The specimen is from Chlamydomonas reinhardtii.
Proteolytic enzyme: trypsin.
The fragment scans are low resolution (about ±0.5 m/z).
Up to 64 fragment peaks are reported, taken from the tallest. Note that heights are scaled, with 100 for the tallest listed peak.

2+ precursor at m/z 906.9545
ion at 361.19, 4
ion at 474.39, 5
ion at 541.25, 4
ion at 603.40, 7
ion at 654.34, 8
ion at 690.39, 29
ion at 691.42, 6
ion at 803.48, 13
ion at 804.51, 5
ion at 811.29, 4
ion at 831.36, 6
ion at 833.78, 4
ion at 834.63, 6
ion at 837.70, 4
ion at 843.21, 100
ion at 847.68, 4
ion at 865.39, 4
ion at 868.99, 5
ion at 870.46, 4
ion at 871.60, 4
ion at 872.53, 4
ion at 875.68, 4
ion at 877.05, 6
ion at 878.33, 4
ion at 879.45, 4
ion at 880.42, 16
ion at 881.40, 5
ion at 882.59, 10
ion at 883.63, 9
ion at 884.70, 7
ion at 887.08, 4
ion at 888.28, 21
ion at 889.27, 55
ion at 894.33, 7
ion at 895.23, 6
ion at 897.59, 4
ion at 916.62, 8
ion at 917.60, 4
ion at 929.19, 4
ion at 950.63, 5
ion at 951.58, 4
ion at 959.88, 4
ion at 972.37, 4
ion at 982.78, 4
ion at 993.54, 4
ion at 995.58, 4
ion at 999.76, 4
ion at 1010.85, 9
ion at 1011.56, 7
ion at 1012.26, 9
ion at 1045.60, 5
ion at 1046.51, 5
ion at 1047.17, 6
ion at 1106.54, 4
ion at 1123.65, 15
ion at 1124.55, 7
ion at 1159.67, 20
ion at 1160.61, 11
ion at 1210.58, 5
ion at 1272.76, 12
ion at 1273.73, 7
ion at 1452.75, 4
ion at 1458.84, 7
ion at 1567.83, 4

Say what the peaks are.
361.19: y3
474.39: y4
541.25: b5
603.40: y5
654.34: b6
690.39: y6
691.42: y6 M+1
803.48: y7
804.51: y7 M+1
843.21: y14^2+
879.45: b8-18
880.42: b8-17
881.40: b8-17 M+1
897.59: b8
916.62: y8
917.60: y8 M+1
993.54: b9-17
1045.60: y9
1046.51: y9 M+1
1106.54: b10-17
1123.65: b10
1124.55: b10 M+1
1159.67: y10
1160.61: y10 M+1
1210.58: b11
1272.76: y11
1273.73: y11 M+1
1452.75: b13
1458.84: y12
1567.83: b14

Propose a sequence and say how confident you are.
GAPEWLNELLSELDAR
Probability: 0.99

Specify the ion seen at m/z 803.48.
The signal at m/z 803.48 is annotated y7: the last 7 residues (LSELDAR), charge 1+.

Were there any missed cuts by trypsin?
No missed cleavages.

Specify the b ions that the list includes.
b5, b6, b8, b10, b11, b13 and b14.

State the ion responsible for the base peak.
For m/z 843.21, the assignment is y14^2+: the last 14 residues (PEWLNELLSELDAR), charge 2+.